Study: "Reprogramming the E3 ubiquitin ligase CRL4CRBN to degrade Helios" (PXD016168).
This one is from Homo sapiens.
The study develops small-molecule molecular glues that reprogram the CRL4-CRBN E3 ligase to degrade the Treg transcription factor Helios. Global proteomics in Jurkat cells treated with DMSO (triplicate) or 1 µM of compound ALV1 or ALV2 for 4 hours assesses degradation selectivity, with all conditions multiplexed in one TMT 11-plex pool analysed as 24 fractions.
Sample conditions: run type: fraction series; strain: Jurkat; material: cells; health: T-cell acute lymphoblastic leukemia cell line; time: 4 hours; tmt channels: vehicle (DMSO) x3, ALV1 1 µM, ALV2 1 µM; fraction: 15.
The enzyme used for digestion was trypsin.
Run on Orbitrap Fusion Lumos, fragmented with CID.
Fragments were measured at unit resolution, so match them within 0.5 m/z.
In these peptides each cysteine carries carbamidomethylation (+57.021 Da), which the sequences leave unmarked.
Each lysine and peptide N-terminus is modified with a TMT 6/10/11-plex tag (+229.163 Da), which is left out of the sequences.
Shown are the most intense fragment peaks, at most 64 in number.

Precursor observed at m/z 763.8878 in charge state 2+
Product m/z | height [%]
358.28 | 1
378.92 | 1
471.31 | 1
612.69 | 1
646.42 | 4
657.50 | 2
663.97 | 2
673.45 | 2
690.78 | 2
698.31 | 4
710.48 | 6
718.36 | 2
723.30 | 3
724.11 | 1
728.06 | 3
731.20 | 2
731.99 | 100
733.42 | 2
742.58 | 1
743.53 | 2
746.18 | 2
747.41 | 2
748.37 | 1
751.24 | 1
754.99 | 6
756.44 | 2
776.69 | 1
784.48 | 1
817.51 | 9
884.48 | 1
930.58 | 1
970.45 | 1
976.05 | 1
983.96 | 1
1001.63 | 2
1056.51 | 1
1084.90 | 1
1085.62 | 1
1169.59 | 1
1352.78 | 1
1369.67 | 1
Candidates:
* QLCADIAM[+15.9949]GFR (good, 90%)
Chemical formula: C62[13C]4H108N17[15N]O19S2
Calculated monoisotopic mass: 1525.7584 Da
Bond coverage: 4 of 10
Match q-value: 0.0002
Species: Homo sapiens
Order taken from the database: Q1-D5, M8-F10
Ion assignments: 710.48: y(6), 754.99: prec-H2O^2+, 817.51: b(5), 930.58: b(6), 1001.63: b(7), 1352.78: b(10)